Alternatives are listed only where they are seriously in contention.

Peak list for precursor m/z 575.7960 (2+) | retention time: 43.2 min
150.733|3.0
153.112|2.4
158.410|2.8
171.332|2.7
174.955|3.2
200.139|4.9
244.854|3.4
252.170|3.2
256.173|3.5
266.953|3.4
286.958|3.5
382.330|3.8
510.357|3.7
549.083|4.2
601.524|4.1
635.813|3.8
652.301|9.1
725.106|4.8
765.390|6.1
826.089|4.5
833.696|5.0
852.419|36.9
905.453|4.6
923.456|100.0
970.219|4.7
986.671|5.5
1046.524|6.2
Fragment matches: 652.301 = y_5, 765.390 = y_6 +L, 852.419 = y_7 +S, 923.456 = y_8 +A, 905.453 = y_8-H2O, 200.139 = a_2
Top candidate: NIASLNSFER
ID confidence: highly likely, 90%
Mods: none
Chemical formula: C49H79N15O17
Theoretical neutral mass: 1149.5778 Da
Mass error: -0.3 ppm
Cleavages seen: 4 of 9
Protein's organism: Staphylococcus aureus
Stretches of unproven order: N1-I2, N6-R10

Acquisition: Organism of origin: Staphylococcus aureus. Digestion enzyme: trypsin. Acquired on Q Exactive.